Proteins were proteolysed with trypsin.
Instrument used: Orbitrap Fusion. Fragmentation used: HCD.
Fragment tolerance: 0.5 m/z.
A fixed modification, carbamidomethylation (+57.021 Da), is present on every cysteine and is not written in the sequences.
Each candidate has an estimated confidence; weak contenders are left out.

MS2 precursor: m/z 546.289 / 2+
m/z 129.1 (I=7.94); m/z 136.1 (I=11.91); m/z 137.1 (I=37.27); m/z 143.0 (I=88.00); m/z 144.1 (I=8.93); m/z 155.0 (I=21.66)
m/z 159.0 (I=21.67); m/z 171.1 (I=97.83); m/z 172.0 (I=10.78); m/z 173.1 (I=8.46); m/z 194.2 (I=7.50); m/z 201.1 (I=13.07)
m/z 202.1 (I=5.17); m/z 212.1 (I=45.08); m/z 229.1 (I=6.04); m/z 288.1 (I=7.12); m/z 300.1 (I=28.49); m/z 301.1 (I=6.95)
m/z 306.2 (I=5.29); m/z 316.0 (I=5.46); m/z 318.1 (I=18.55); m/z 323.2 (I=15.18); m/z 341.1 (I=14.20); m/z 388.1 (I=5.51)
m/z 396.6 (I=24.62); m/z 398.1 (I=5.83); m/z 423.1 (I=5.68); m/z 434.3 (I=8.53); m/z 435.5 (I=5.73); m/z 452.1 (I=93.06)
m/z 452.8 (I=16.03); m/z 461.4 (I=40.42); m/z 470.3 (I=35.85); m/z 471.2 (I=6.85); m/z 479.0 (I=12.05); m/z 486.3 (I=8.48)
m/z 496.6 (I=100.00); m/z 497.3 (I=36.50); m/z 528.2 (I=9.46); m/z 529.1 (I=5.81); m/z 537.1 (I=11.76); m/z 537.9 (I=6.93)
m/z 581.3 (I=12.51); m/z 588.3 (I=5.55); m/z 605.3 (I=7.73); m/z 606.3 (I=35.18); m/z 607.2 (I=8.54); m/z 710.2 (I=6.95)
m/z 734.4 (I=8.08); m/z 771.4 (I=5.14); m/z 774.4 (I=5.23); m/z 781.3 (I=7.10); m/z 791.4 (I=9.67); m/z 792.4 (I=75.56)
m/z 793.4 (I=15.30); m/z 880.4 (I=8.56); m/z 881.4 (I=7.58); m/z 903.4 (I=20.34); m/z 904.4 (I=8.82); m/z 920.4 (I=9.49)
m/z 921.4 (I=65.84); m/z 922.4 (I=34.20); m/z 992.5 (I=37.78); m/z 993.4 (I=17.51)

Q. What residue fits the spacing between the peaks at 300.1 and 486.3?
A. The gap comes to 186.2. The residue that fits is tryptophan (W), residue mass 186.1.

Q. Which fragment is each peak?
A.
m/z 155.0: y1
m/z 212.1: y2
m/z 341.1: y3
m/z 470.3: y4
m/z 606.3: y5
m/z 792.4: y6
m/z 396.6: y6++
m/z 921.4: y7
m/z 461.4: y7++
m/z 992.5: y8
m/z 496.6: y8++
m/z 171.1: b2
m/z 300.1: b3
m/z 486.3: b4
m/z 880.4: b7
m/z 137.1: y1-H2O
m/z 194.2: y2-H2O
m/z 323.2: y3-H2O
m/z 588.3: y5-H2O
m/z 774.4: y6-H2O
m/z 903.4: y7-H2O
m/z 605.3: b5-NH3
m/z 734.4: b6-NH3
m/z 920.4: b8-NH3
m/z 143.0: a2
m/z 537.1: p-H2O++
m/z 159.0: Imm-W
m/z 471.2: y4 isotope
m/z 607.2: y5 isotope
m/z 793.4: y6 isotope
m/z 904.4: y7-H2O isotope
m/z 922.4: y7 isotope
m/z 993.4: y8 isotope

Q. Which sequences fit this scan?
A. VAEWK(+8)EEGK(+8)
Chance of being right: 0.99
Alternative assignments: none

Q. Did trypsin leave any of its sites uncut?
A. The peptide contains none.

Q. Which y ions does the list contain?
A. y1, y2, y3, y4, y5, y6, y7 and y8.